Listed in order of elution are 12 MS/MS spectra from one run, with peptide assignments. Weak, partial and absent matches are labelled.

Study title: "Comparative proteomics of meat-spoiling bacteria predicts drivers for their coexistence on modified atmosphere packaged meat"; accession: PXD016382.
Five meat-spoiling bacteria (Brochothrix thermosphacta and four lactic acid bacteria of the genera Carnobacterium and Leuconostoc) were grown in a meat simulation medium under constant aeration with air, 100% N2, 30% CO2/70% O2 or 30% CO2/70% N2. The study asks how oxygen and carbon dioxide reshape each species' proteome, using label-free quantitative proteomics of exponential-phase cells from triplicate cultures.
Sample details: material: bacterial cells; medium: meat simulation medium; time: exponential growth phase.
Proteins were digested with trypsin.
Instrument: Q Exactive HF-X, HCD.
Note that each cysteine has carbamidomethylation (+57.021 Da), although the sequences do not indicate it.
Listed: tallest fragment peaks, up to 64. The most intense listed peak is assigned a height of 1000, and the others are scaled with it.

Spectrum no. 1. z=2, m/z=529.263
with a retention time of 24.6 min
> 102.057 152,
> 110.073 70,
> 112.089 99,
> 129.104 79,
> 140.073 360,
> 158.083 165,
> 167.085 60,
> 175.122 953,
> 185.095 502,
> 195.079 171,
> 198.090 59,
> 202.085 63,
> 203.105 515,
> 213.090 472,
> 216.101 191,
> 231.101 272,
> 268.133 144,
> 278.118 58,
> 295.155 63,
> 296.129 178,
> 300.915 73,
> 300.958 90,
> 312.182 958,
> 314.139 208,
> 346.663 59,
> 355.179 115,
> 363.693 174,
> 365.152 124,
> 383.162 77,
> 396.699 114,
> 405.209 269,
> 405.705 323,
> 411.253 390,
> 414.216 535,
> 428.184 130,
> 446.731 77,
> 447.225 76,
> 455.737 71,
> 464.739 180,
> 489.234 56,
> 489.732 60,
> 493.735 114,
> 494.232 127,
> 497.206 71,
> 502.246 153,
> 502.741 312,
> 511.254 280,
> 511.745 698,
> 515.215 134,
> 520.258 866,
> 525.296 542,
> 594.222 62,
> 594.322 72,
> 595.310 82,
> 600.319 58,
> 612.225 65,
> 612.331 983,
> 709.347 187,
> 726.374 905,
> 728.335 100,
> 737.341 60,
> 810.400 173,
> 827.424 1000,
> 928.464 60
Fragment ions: 102.06 a1, 110.07 immonium H, 112.09 immonium R-NH3, 175.12 y1, 198.09 internal TN-H2O, 202.09 internal NS, 203.11 a2, 213.09 b2-H2O, 216.10 internal TN, 231.10 b2, 295.16 y2-NH3, 312.18 y2, 314.14 b3-H2O, 355.18 y6-NH3 2+, 363.69 y6 2+, 405.21 y7-H2O 2+, 405.71 y7-NH3 2+, 411.25 y3, 414.22 y7 2+, 428.18 b4-H2O, 455.74 y8-H2O 2+, 464.74 y8 2+, 515.22 b5-H2O, 520.26 p-H2O 2+, 525.30 y4, 594.32 y5-H2O, 612.33 y5, 709.35 y6-NH3, 726.37 y6, 728.34 b7-H2O, 810.40 y7-NH3, 827.42 y7
First choice: ETTNSNVHR
Probability: 99%
Bonds covered: 8 of 8
From protein: Cysteine desulfurase (sufS, A0A1D2JWC2)
Taxon: Brochothrix thermosphacta

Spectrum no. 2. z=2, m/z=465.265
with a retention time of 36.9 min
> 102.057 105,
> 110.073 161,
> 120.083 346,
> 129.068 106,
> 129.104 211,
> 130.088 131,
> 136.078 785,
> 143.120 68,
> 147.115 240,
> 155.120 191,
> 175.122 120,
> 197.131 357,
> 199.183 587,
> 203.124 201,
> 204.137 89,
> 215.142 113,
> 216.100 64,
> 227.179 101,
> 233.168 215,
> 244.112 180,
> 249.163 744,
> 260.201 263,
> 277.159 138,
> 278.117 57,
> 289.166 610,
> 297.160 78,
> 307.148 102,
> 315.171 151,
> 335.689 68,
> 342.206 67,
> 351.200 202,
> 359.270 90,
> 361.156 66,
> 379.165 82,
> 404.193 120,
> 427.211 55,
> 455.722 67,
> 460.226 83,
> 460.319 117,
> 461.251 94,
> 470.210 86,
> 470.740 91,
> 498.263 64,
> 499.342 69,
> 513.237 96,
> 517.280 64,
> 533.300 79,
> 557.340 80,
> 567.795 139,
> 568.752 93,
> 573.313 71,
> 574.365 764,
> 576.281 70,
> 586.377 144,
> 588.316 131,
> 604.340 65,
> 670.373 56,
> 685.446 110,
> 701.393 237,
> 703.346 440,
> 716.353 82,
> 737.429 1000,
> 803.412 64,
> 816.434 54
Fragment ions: 175.12 y1, 199.18 a2, 227.18 b2, 289.17 y2, 342.21 b3, 404.19 y3, 517.28 y4, 588.32 y5, 703.35 y6, 816.43 y7
First choice: LIDAIN[+0.9840]NR
Probability: 98%
Bonds covered: 7 of 7
From protein: Nitroreductase family protein (ydgI, A0A1D2KAH3)
Taxon: Brochothrix thermosphacta

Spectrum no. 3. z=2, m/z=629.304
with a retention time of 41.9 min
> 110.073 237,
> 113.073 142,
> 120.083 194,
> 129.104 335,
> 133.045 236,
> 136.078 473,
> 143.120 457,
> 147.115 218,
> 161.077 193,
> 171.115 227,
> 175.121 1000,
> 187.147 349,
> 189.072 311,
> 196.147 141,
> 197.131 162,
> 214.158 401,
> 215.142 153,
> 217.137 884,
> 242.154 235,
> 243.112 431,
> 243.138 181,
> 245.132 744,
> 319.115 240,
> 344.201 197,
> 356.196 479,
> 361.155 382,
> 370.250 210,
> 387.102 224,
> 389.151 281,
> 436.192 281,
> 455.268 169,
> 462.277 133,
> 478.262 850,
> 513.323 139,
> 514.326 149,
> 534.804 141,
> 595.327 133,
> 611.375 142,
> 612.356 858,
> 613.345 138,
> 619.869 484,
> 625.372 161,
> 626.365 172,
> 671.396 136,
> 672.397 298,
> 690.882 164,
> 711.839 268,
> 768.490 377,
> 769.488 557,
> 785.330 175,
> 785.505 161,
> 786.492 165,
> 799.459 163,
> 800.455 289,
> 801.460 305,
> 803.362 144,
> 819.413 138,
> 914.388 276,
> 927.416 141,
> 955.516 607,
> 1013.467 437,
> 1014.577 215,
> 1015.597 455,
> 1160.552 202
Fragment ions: 120.08 immonium F, 129.10 y1-H2O, 133.05 immonium C(cam), 136.08 immonium Y, 147.12 y1, 217.14 a2, 245.13 b2, 344.20 b3, 389.15 internal VCE, 436.19 y3, 1013.47 y8, 1160.55 y9
First choice: PFVESYVCEK
Probability: 60%
Runners-up: something unlisted (40%)

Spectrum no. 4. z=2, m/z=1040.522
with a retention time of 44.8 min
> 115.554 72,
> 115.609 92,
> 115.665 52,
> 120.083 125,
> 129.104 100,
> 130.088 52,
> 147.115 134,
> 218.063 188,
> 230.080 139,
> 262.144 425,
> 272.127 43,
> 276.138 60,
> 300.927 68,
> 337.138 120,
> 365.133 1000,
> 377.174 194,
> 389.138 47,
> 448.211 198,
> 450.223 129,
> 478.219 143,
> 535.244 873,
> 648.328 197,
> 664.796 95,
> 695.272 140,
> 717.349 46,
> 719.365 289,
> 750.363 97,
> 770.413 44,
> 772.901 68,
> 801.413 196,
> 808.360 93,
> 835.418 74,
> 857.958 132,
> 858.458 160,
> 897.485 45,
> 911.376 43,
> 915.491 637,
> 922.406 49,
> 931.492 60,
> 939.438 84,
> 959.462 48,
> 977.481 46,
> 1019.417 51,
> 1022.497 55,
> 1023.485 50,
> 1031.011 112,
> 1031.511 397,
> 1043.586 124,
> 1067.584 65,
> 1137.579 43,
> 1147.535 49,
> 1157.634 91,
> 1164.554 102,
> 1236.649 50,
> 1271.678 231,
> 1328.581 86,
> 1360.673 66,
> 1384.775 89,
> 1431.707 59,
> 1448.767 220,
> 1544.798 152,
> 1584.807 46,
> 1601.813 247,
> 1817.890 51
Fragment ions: 120.08 immonium F, 129.10 y1-H2O, 130.09 y1-NH3, 147.12 y1, 218.06 b2, 262.14 y2, 337.14 a3, 365.13 b3, 377.17 y3, 389.14 internal SADD, 448.21 y4, 450.22 a4, 478.22 b4, 535.24 b5, 648.33 y6, 695.27 b6, 719.37 y7, 772.90 b14 2+, 801.41 y15 2+, 808.36 b7, 857.96 y16 2+, 858.46 y16 2+ 13C, 897.49 y9-H2O, 915.49 y9, 922.41 b8, 931.49 y17 2+, 1019.42 b9-NH3, 1031.01 p-H2O 2+, 1031.51 p-NH3 2+, 1043.59 y10, 1157.63 y11, 1164.55 b10, 1271.68 y12, 1360.67 b12, 1384.78 y13, 1431.71 b13, 1544.80 b14, 1601.81 y15, 1817.89 b17
First choice: CGFIGCINNKPVAISADDK isolated at M+1
Probability: 99%
Bonds covered: 16 of 18
From protein: asparagine synthase (glutamine-hydrolyzing) (asnB, A0A1D2LRT6)
Taxon: Brochothrix thermosphacta

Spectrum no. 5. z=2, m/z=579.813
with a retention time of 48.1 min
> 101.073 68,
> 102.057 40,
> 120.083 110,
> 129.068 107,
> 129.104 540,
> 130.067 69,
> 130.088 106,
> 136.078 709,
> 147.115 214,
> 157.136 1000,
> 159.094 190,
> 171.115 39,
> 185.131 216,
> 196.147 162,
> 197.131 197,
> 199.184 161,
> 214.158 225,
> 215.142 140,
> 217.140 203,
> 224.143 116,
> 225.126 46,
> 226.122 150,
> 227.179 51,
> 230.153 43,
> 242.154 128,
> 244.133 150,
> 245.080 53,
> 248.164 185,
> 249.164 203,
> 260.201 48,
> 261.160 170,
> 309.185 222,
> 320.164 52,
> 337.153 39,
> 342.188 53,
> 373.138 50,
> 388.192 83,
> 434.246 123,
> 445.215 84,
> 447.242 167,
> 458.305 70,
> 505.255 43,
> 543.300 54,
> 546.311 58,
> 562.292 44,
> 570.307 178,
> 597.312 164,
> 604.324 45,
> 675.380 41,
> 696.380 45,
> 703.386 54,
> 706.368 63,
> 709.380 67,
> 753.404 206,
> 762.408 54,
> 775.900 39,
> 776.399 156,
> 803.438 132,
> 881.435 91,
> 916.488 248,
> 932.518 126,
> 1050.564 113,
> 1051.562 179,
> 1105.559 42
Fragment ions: 101.07 a1, 129.10 y1-H2O, 130.09 y1-NH3, 136.08 immonium Y, 147.12 y1, 159.09 immonium W, 214.16 a2, 224.14 b2-H2O, 225.13 b2-NH3, 230.15 y2-H2O, 242.15 b2, 248.16 y2, 320.16 internal YGV, 388.19 b3-NH3, 434.25 y3, 445.22 b4-NH3, 543.30 b5-H2O, 570.31 p-H2O 2+, 597.31 y4, 696.38 y5, 706.37 b6-H2O, 753.40 y6
First choice: QLYGVYWTK isolated at M+1
Probability: 99%
Bonds covered: 7 of 8
From protein: RNA pseudouridylate synthase (BTBSAS_90089, A0A1D2LPP1)
Taxon: Brochothrix thermosphacta

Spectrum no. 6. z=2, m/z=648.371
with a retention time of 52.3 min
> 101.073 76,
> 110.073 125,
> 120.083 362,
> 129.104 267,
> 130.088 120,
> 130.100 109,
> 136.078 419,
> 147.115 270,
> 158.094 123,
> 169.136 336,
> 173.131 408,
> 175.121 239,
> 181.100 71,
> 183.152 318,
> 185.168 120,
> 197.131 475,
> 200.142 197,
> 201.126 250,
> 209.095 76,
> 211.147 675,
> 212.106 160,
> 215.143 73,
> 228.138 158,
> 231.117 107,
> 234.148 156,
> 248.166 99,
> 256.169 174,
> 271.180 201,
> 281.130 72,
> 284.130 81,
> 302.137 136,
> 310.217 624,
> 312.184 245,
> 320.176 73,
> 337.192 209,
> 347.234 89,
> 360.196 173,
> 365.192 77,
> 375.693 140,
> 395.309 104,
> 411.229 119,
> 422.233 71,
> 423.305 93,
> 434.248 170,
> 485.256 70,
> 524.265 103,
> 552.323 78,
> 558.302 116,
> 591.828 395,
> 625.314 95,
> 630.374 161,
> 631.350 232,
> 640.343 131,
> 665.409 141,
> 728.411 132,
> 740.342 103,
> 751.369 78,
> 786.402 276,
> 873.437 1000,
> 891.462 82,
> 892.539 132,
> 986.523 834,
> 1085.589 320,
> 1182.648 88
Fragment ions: 158.09 y1-NH3, 175.12 y1, 183.15 a2, 211.15 b2, 271.18 y2-NH3, 310.22 b3, 395.31 a4, 423.31 b4, 485.26 y9-NH3 2+, 591.83 y11 2+, 786.40 y7, 873.44 y8, 986.52 y9, 1085.59 y10, 1182.65 y11
First choice: LPVISCN[-17.0265]GALIR
Probability: 65%
Runners-up: something unlisted (35%)

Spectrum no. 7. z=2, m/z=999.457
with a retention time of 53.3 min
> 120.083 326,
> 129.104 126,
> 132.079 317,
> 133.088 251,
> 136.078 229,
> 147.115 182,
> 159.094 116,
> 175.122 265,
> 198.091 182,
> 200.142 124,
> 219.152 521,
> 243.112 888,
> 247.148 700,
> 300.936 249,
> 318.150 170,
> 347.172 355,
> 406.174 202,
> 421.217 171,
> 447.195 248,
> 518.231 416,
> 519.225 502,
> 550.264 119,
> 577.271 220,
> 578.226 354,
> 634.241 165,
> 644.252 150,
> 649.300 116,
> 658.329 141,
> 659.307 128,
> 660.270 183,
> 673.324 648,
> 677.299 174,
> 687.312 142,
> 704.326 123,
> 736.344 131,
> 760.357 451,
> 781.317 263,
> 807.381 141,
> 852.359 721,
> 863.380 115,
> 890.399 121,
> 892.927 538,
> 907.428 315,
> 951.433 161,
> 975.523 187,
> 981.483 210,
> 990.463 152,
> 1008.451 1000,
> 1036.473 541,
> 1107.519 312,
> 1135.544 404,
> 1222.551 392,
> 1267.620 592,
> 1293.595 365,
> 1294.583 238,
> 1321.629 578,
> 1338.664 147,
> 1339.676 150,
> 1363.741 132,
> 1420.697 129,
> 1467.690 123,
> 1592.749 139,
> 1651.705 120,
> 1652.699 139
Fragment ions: 120.08 immonium F, 175.12 y1, 219.15 a2, 247.15 b2, 347.17 y3, 519.23 y5, 687.31 b6-NH3, 704.33 b6, 781.32 y7, 852.36 y8, 890.40 b8, 951.43 y9, 1008.45 y10, 1107.52 y11, 1222.55 y12, 1293.60 y13, 1651.71 y16, 1652.70 y16 13C
First choice: FVVDNEADVGVAFDGDGDR isolated at M+1
Probability: 80%
Runners-up: FVVDN[+0.9840]EADVGVAFDGDGDR (10%)
From protein: Phosphoglucosamine mutase (glmM, A0A1D2JTH2)
Taxon: Brochothrix thermosphacta

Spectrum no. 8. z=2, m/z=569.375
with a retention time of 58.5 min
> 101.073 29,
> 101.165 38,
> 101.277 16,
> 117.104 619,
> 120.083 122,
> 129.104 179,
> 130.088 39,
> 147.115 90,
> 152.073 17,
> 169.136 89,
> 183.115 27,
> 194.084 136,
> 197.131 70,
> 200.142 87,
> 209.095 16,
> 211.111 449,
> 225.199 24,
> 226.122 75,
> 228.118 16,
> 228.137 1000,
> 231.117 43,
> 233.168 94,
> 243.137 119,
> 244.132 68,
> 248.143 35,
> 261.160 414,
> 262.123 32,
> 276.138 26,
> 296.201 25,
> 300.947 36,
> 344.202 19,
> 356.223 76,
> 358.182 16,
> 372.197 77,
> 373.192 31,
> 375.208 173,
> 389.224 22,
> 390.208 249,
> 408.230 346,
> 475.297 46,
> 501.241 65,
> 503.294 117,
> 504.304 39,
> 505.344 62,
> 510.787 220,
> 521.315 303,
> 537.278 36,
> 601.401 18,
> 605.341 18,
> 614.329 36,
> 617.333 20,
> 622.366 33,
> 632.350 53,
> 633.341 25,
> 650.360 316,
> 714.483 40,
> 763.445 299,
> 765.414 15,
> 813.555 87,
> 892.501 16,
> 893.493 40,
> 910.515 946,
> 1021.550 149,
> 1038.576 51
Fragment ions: 101.07 a2, 129.10 y1-H2O, 130.09 y1-NH3, 147.12 y1, 226.12 b3, 505.34 y9 2+, 601.40 y5, 714.48 y6, 813.56 y7
First choice: GAPVVIIELVK
Probability: 85%
Runners-up: something unlisted (15%)
Bonds covered: 6 of 10
From protein: Large ribosomal subunit protein bL17 (rplQ, A0A1D2LJE7)
Taxon: Brochothrix thermosphacta

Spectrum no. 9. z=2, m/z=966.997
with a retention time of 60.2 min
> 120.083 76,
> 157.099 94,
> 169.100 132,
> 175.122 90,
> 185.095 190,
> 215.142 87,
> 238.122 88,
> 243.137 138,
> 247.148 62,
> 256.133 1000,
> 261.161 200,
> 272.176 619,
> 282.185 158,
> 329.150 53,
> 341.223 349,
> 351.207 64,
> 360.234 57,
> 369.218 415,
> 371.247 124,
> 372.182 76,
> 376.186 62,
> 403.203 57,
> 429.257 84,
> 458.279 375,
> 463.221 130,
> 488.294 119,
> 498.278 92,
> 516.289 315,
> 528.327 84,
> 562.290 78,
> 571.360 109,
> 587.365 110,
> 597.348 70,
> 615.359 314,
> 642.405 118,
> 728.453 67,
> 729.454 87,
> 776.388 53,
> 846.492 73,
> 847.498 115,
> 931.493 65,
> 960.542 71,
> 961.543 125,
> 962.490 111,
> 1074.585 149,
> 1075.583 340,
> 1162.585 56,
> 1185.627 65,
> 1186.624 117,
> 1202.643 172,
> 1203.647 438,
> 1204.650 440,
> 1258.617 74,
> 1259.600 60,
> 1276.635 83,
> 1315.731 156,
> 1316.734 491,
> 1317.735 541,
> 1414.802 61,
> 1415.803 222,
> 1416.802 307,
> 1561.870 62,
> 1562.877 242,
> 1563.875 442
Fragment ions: 215.14 a2, 243.14 b2, 261.16 y2, 372.18 b3, 376.19 y3, 463.22 y4, 562.29 y5, 776.39 y7, 1162.59 y10, 1258.62 y11-H2O, 1259.60 y11-NH3, 1276.64 y11
First choice: LEEATLNSIWDVVSN[+0.9840]NK
Probability: 80%
Runners-up: something unlisted (20%)

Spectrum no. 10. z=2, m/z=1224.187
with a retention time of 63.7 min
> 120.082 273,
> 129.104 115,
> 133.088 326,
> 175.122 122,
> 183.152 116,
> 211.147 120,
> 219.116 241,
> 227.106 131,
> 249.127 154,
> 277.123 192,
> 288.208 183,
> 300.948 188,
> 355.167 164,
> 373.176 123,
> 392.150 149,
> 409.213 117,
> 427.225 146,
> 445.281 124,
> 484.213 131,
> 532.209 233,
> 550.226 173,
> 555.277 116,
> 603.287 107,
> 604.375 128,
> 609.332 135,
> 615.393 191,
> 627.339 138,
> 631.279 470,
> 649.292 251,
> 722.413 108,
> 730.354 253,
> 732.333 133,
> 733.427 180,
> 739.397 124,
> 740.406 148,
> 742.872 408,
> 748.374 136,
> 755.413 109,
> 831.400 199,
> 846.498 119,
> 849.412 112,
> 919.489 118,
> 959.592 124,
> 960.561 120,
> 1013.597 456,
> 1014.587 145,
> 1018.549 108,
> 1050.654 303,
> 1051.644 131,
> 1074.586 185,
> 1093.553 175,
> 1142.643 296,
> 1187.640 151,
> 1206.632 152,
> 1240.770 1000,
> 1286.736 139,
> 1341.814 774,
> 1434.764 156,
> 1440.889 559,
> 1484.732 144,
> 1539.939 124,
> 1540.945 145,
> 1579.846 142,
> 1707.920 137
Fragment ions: 129.10 y1-H2O, 183.15 a2, 211.15 b2, 409.21 b4-H2O, 427.23 b4, 445.28 y4, 609.33 b6-H2O, 615.39 y6, 627.34 b6, 722.41 b7-H2O, 733.43 y15-NH3 2+, 740.41 b7, 1013.60 y10, 1093.55 b11, 1142.64 y11, 1206.63 b12, 1434.76 b14, 1579.85 y16, 1707.92 y17
First choice: LPESLSLQD[-18.0106]GALVEPMAVAVQAVK
Probability: 35%
Runners-up: something unlisted (65%)

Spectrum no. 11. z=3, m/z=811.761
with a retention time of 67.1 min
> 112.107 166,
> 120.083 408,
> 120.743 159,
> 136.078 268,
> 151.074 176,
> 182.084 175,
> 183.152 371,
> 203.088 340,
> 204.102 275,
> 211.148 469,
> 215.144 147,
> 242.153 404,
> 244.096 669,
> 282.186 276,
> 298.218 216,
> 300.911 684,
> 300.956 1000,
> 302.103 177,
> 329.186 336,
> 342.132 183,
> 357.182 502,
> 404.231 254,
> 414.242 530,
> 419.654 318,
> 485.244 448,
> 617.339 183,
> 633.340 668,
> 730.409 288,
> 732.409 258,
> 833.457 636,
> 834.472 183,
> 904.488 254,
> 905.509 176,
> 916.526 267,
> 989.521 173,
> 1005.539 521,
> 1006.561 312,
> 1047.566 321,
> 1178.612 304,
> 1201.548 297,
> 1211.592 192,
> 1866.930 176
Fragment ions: 120.08 immonium F, 242.15 internal AGL, 244.10 b3, 329.19 a4, 342.13 internal PED, 357.18 b4, 404.23 y3, 485.24 b5, 633.34 y5, 732.41 y6, 833.46 y7, 904.49 y8, 1005.54 y9, 1201.55 b11
First choice: DAGLQPEDIDFIITATVTQTQR isolated at M+1
Probability: 90%
Bonds covered: 10 of 21
From protein: Beta-ketoacyl-[acyl-carrier-protein] synthase III (fabH, A0A1D2KCR8)
Taxon: Brochothrix thermosphacta

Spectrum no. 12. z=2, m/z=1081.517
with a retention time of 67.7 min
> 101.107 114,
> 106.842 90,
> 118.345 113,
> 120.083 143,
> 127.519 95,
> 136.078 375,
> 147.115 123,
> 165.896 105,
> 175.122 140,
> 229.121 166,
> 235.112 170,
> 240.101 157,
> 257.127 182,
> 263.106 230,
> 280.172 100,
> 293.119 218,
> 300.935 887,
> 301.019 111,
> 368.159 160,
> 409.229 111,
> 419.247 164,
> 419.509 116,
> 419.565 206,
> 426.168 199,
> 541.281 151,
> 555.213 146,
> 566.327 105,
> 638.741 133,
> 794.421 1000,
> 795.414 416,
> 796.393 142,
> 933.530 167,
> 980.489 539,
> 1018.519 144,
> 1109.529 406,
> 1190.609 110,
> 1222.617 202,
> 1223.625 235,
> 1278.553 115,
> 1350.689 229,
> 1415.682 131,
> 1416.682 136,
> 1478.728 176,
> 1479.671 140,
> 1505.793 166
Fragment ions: 120.08 immonium F, 136.08 immonium Y, 175.12 y1, 235.11 a2, 257.13 internal QQ, 263.11 b2, 419.25 y3, 426.17 b3, 555.21 b4, 566.33 y4, 794.42 y6, 980.49 y7, 1109.53 y8, 1222.62 y9, 1223.63 y9 13C, 1350.69 y10, 1478.73 y11
First choice: DFYEQQQIEWPMFLMR isolated at M+1
Probability: 99%
Bonds covered: 12 of 15
From protein: DNA primase (dnaG, A0A2X0PY11)
Taxon: Brochothrix thermosphacta